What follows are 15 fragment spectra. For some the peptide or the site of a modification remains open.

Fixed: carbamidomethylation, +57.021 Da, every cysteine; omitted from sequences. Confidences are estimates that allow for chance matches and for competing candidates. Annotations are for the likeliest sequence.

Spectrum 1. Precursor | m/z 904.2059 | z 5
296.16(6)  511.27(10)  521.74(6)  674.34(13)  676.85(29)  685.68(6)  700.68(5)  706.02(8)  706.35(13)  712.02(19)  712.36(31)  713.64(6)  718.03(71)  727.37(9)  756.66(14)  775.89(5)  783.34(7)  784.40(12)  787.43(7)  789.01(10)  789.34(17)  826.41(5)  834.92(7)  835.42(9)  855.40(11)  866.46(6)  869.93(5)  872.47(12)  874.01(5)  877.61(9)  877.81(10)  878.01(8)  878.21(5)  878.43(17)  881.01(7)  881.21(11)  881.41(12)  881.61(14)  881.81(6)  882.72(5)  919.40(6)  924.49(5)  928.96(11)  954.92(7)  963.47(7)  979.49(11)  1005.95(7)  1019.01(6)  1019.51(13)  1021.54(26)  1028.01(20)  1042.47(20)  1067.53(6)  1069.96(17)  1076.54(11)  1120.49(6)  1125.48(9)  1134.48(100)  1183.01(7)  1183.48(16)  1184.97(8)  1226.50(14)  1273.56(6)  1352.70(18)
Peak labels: none made
Best hit: no reliable match

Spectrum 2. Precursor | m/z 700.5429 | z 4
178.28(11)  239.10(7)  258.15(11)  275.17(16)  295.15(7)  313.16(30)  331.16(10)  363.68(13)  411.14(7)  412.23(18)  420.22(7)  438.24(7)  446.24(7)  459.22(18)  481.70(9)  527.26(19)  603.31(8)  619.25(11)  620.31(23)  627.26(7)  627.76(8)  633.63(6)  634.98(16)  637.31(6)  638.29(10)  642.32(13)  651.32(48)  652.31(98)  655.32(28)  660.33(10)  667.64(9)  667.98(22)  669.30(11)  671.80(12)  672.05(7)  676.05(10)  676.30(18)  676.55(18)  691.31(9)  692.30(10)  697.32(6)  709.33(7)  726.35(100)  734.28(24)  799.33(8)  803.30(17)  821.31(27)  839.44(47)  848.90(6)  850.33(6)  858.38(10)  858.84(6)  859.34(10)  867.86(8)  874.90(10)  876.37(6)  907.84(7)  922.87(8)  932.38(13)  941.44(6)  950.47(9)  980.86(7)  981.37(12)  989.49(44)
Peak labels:
275.17 → y2 +QK
412.23 → y3 +H
527.26 → y4 +D
655.32 → y5 +Q
726.35 → y6 +A
363.68 → y6^2
839.44 → y7 +I
420.22 → y7^2
331.16 → b3 +KSD
459.22 → b5 +GA
619.25 → b6 +C
734.28 → b7 +D
821.31 → b8 +S
980.86 → b18^2
258.15 → y2-NH3
637.31 → y5-H2O
638.29 → y5-NH3
709.33 → y6-NH3
950.47 → y8-NH3
848.90 → y15-H3PO4^2
803.30 → b8-H2O
867.86 → b17-H3PO4^2
907.84 → b17-H2O^2
676.05 → p-H3PO4^4
676.30 → p-H3PO4^4 isotope
676.55 → p-H3PO4^4 2nd isotope
981.37 → b18^2 isotope
Best hit: KSDGACDSPSS[Phospho]DKENSSQIAQDHQK - very low, 35% or KSDGACDSPSSDKENS[Phospho]SQIAQDHQK - very low, 30% or KSDGACDSPSSDKENSS[Phospho]QIAQDHQK - very low, 25% or KSDGACDSPS[Phospho]SDKENSSQIAQDHQK - very low, 5%
The site of the modification is ambiguous.

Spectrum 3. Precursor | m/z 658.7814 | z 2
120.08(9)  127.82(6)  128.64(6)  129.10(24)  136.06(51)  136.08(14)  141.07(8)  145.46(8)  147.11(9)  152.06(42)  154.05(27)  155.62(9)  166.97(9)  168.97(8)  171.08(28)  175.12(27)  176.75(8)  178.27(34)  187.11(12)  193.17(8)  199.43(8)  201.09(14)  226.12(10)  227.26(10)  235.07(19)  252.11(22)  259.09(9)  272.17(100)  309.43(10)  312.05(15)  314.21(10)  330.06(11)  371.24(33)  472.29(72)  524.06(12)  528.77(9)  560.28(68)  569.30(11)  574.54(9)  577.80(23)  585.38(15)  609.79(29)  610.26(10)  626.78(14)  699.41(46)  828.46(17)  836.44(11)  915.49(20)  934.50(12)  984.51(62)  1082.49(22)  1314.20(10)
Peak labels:
175.12 → y1 +R
272.17 → y2 +P
371.24 → y3 +V
472.29 → y4 +T
699.41 → y6 +NI
828.46 → y7 +E
915.49 → y8 +S
1082.49 → y9 +S[Phospho]
235.07 → b2 +SM[Oxidation]
984.51 → y9-H3PO4
171.08 → b2-CH4SO
609.79 → p-H3PO4^2
626.78 → p-CH4SO^2
314.21 → ITV internal
Best hit: SM[Oxidation]S[Phospho]SENITVPR - high, 95%

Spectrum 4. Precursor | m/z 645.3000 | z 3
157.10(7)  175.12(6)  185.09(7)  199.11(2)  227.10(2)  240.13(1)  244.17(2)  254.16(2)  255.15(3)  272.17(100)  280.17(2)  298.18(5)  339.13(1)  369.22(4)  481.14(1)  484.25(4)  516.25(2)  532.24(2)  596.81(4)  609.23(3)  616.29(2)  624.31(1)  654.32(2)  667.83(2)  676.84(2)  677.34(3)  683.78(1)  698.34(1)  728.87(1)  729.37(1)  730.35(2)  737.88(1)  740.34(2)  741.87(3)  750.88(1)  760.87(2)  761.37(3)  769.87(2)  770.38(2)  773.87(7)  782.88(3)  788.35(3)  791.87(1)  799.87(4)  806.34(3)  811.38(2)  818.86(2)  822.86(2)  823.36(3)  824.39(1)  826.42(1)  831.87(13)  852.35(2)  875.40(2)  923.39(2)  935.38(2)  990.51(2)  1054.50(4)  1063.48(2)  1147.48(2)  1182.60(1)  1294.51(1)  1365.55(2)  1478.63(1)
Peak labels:
175.12 → y1 +R
272.17 → y2 +P
484.25 → y4 +PD
818.86 → y15^2
875.40 → y16^2 +L
616.29 → y17^3 +P
185.09 → b2 +SP
298.18 → b3 +L
369.22 → b4 +A
516.25 → b5 +M[Oxidation]
740.34 → b7 +SH
811.38 → b8 +A
1054.50 → b11 +SGV
1182.60 → b12 +K
831.87 → b16^2
254.16 → y2-H2O
255.15 → y2-NH3
654.32 → y6-H3PO4
769.87 → y15-H3PO4^2
826.42 → y16-H3PO4^2
280.17 → b3-H2O
990.51 → b11-CH4SO
676.84 → b14-H3PO4^2
782.88 → b16-H3PO4^2
822.86 → b16-H2O^2
157.10 → a2
481.14 → TS[Phospho]PD internal
677.34 → b14-H3PO4^2 isotope
770.38 → y15-H3PO4^2 isotope
823.36 → b16-H2O^2 isotope
Best hit: SPLAM[Oxidation]SHASGVKTS[Phospho]PDPR - high, 85% or SPLAM[Oxidation]SHASGVKT[Phospho]SPDPR - very low, 10%
The site of the modification is ambiguous.

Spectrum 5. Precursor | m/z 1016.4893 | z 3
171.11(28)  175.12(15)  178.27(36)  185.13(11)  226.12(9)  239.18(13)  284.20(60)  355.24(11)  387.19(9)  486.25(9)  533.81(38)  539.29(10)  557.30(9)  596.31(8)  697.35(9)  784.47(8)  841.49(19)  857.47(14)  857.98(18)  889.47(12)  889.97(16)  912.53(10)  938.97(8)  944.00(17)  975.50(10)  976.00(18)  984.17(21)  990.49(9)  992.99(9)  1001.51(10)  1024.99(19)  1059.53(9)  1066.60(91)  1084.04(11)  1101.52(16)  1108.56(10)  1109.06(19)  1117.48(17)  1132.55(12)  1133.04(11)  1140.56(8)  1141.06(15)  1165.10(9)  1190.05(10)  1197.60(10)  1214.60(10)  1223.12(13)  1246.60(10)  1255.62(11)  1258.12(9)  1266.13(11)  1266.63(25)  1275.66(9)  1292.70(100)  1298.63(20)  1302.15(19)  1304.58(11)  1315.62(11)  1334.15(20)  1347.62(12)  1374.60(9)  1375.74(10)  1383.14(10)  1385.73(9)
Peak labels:
175.12 → y1 +R
784.47 → y7
841.49 → y8 +G
912.53 → y9 +A
1066.60 → y11 +PG
533.81 → y11^2
1292.70 → y13 +PE
171.11 → b2 +GL
284.20 → b3 +L
355.24 → b4 +A
557.30 → b6 +SD
1375.74 → y14-H3PO4
975.50 → y19-H3PO4^2
1140.56 → y22-H3PO4^2
539.29 → b6-H2O
1246.60 → b25-H3PO4^2
185.13 → LA internal
226.12 → PGA internal
387.19 → LASD internal
976.00 → y19-H3PO4^2 isotope
1141.06 → y22-H3PO4^2 isotope
Best hit: GLLASDLNTDGDM[Oxidation]RVT[Phospho]PEPGAGPTQGLLR - very high, 98%

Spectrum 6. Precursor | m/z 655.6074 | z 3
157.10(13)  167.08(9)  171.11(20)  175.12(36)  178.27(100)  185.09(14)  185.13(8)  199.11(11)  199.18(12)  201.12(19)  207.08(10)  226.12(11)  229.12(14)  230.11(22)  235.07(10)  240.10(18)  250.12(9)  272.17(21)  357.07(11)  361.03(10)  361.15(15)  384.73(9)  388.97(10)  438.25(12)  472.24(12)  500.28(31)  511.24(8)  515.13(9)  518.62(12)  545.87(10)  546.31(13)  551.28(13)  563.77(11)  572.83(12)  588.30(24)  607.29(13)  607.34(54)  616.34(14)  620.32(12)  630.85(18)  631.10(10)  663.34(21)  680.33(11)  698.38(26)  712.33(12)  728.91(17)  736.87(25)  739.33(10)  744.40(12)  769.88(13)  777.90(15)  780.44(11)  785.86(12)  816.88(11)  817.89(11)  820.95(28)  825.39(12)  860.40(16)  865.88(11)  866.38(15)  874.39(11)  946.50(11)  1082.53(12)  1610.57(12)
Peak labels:
175.12 → y1 +R
500.28 → y4 +PLD
698.38 → y6 +PT
712.33 → y12^2
785.86 → y13^2 +F
865.88 → y14^2 +C
235.07 → b2 +M[Oxidation]S
1082.53 → y10-H3PO4
663.34 → y12-H3PO4^2
736.87 → y13-H3PO4^2
816.88 → y14-H3PO4^2
860.40 → y15-H3PO4^2
207.08 → a2
472.24 → RPSM internal
866.38 → y14^2 isotope
Best hit: M[Oxidation]SCFSRPSMS[Phospho]PTPLDR - high, 85% or M[Oxidation]SCFSRPS[Phospho]MSPTPLDR - very low, 10%
The site of the modification is ambiguous.

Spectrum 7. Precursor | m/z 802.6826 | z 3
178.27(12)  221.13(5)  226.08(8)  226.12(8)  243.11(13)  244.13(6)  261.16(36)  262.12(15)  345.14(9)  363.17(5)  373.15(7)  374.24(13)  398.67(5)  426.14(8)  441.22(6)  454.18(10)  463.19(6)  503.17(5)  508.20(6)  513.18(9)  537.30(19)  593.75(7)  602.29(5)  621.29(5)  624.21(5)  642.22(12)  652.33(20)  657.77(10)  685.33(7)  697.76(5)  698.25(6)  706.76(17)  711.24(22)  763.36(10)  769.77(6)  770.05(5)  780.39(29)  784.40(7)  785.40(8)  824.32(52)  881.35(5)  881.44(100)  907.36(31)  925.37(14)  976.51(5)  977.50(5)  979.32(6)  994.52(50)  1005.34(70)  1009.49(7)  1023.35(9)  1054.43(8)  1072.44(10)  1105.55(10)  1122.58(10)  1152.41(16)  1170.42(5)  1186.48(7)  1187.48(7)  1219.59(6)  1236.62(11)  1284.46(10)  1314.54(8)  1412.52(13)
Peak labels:
261.16 → y2 +NK
374.24 → y3 +I
537.30 → y4 +Y
652.33 → y5 +D
780.39 → y6 +Q
881.44 → y7 +T
441.22 → y7^2
994.52 → y8 +L
1122.58 → y9 +Q
1236.62 → y10 +N
426.14 → b3 +[Acetyl]-MDH
513.18 → b4 +S
642.22 → b5 +E
1023.35 → b8 +S[Phospho]LT
1170.42 → b9 +F
1284.46 → b10 +N
1412.52 → b11 +Q
706.76 → b11^2
244.13 → y2-NH3
763.36 → y6-NH3
976.51 → y8-H2O
1105.55 → y9-NH3
1219.59 → y10-NH3
624.21 → b5-H2O
711.24 → b6-H3PO4
824.32 → b7-H3PO4
925.37 → b8-H3PO4
1005.34 → b8-H2O
463.19 → b8-H3PO4^2
503.17 → b8-H2O^2
1072.44 → b9-H3PO4
1152.41 → b9-H2O
1186.48 → b10-H3PO4
593.75 → b10-H3PO4^2
1314.54 → b11-H3PO4
657.77 → b11-H3PO4^2
697.76 → b11-H2O^2
698.25 → b11-NH3^2
243.11 → NQ internal
262.12 → FN internal
345.14 → TQD internal
363.17 → TFN internal
508.20 → TQDY internal
977.50 → y8-H2O isotope
1187.48 → b10-H3PO4 isotope
Best hit: [Acetyl]-MDHSES[Phospho]LTFNQLTQDYINK - very high, 98%

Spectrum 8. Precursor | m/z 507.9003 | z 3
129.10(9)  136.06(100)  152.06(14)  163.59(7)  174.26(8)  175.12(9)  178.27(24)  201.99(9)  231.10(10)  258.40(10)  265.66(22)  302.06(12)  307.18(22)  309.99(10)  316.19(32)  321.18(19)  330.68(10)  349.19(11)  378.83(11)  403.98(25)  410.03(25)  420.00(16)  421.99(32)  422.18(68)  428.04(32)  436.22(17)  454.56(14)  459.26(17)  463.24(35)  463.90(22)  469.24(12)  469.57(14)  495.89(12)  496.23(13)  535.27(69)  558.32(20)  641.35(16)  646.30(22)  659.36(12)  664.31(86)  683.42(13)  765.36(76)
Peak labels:
175.12 → y1 +R
422.18 → y3 +SC
535.27 → y4 +L
664.31 → y5 +E
765.36 → y6 +T
646.30 → y5-H2O
558.32 → b5-H3PO4
659.36 → b6-H3PO4
Best hit: RKGS[Phospho]FTTELSCR - high, 95%

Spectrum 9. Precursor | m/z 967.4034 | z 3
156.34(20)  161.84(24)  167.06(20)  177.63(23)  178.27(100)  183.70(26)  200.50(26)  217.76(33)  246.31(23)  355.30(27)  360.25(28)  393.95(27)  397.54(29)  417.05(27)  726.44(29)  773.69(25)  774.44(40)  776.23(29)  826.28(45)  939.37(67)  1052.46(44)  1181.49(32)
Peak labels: none made
Best hit: unassigned

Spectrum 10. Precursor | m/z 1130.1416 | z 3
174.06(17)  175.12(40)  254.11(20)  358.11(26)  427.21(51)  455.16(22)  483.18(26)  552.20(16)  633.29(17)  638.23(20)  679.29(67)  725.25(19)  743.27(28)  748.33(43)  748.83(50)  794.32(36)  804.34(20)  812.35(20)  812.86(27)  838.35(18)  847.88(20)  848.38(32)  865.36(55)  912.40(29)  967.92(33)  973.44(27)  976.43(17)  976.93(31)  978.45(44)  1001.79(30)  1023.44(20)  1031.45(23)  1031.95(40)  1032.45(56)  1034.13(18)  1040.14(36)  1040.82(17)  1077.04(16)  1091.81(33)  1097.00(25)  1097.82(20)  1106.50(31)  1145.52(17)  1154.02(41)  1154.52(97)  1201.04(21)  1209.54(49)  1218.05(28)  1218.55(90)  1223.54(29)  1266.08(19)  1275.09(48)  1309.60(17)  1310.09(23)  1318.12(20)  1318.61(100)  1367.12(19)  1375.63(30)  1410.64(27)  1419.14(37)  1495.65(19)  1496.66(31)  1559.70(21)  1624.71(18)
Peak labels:
175.12 → y1 +R
427.21 → y3 +HD
679.29 → y5 +HD
794.32 → y6 +D
865.36 → y7 +A
978.45 → y8 +L
1106.50 → y9 +Q
1495.65 → y14
748.33 → y14^2
812.35 → y15^2 +Q
847.88 → y16^2 +A
912.40 → y17^2 +E
976.43 → y18^2 +Q
1097.00 → y20^2 +LQ
1154.02 → y21^2 +N
1218.05 → y22^2 +Q
1318.12 → y24^2 +SI
1034.13 → y28^3
174.06 → b1 +[Acetyl]-M
967.92 → y18-NH3^2
1031.45 → y19-H2O^2
1031.95 → y19-NH3^2
1145.52 → y21-NH3^2
1209.54 → y22-NH3^2
1266.08 → y23-NH3^2
1309.60 → y24-NH3^2
358.11 → b3-H3PO4
455.16 → b4-H3PO4
743.27 → b7-H3PO4
748.83 → y14^2 isotope
812.86 → y15^2 isotope
848.38 → y16^2 isotope
976.93 → y18^2 isotope
1032.45 → y19-NH3^2 isotope
1154.52 → y21^2 isotope
1310.09 → y24-NH3^2 isotope
1496.66 → y14 isotope
Best hit: [Acetyl]-MDS[Phospho]PSNSIQNLQQEAQGSSSAQLADHDHDR - high, 95%

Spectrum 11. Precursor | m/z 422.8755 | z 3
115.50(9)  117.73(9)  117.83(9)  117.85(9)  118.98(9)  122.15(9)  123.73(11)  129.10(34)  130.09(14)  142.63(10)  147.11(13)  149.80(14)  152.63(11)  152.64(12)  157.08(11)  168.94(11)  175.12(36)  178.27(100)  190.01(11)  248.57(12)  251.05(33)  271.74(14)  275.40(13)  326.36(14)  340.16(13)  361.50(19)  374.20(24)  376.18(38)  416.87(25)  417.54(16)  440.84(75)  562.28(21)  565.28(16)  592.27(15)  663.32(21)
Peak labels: none made
Best hit: no confident match

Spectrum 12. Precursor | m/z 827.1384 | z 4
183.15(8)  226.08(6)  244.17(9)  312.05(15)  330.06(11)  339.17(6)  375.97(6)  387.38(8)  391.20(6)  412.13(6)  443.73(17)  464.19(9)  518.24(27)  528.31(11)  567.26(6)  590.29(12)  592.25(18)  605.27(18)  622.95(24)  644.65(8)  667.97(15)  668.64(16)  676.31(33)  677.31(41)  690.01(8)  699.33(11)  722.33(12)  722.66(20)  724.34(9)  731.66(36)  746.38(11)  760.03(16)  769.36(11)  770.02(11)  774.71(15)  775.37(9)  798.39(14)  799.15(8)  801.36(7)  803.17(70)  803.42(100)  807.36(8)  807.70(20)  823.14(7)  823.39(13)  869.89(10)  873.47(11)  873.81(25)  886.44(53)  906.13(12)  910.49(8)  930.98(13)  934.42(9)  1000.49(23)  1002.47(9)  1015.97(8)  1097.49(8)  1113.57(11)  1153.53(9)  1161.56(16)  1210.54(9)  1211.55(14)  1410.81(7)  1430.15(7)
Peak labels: none made
Best hit: unassigned

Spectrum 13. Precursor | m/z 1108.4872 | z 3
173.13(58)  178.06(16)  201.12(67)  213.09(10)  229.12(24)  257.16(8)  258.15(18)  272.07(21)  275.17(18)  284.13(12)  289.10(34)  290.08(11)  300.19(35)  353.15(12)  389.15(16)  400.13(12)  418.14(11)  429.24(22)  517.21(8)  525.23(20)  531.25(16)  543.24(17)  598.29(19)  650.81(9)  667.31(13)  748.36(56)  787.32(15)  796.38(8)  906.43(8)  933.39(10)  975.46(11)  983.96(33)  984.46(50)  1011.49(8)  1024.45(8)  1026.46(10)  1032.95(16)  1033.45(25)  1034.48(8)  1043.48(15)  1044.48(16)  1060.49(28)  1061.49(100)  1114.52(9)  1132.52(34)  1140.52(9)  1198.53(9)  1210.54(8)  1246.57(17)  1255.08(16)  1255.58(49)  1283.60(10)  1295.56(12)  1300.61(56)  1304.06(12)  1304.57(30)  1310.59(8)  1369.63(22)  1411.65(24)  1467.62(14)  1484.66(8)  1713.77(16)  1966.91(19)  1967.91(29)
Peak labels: none made
Best hit: no peptide assigned

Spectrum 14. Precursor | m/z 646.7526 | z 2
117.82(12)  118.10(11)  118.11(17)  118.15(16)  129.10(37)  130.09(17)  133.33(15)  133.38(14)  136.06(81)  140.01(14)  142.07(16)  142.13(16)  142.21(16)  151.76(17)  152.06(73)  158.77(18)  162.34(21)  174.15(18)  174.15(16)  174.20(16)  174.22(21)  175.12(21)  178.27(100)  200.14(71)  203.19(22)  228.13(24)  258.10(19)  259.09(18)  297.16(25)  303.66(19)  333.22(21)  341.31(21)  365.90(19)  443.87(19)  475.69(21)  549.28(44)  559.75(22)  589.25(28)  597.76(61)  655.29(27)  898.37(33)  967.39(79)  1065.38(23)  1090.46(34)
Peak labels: none made
Best hit: unknown

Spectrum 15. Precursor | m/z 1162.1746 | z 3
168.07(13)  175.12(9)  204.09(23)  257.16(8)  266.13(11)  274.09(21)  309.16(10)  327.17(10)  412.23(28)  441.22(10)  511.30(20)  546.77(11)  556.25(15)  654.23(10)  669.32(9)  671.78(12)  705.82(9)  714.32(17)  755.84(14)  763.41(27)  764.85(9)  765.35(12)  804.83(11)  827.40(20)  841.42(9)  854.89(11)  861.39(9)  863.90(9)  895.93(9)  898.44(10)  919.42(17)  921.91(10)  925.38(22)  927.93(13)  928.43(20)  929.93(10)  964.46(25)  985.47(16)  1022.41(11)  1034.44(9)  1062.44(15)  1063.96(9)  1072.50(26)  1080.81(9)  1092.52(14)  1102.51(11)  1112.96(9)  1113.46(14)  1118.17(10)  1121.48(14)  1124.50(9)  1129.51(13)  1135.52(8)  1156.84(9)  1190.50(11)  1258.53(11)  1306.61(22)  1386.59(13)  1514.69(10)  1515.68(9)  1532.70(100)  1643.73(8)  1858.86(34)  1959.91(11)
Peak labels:
412.23 → y3 +HQK
511.30 → y4 +V
841.42 → y7 +SQD
898.44 → y8 +G
985.47 → y9 +S
1072.50 → y10 +S
1306.61 → y12 +SF
1532.70 → y14 +PE
1858.86 → y17 +PTQ
929.93 → y17^2
1959.91 → y18 +T
654.23 → b5
925.38 → b8 +SAL
1062.44 → b9 +H
1190.50 → b10 +Q
257.16 → y2-H2O
1514.69 → y14-H2O
1515.68 → y14-NH3
1643.73 → y15-NH3
441.22 → b4-H3PO4
556.25 → b5-H3PO4
714.32 → b7-H3PO4
827.40 → b8-H3PO4
964.46 → b9-H3PO4
1092.52 → b10-H3PO4
546.77 → b10-H3PO4^2
764.85 → b14-H3PO4^2
804.83 → b14-H2O^2
863.90 → b16-H3PO4^2
927.93 → b17-H3PO4^2
1034.44 → a9
1129.51 → p-H3PO4^3
266.13 → HQ internal
309.16 → PTQ-H2O internal
327.17 → PTQ internal
765.35 → b14-H3PO4^2 isotope
928.43 → b17-H3PO4^2 isotope
Best hit: RTNS[Phospho]DSALHQSTM[Oxidation]TPTQPESFSSGSQDVHQK - moderate, 70% or RT[Phospho]NSDSALHQSTM[Oxidation]TPTQPESFSSGSQDVHQK - very low, 30%
The site of the modification is ambiguous.

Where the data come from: Species in the dataset: Saccharomyces cerevisiae and Homo sapiens. Mass spectrometer: Orbitrap Fusion Lumos.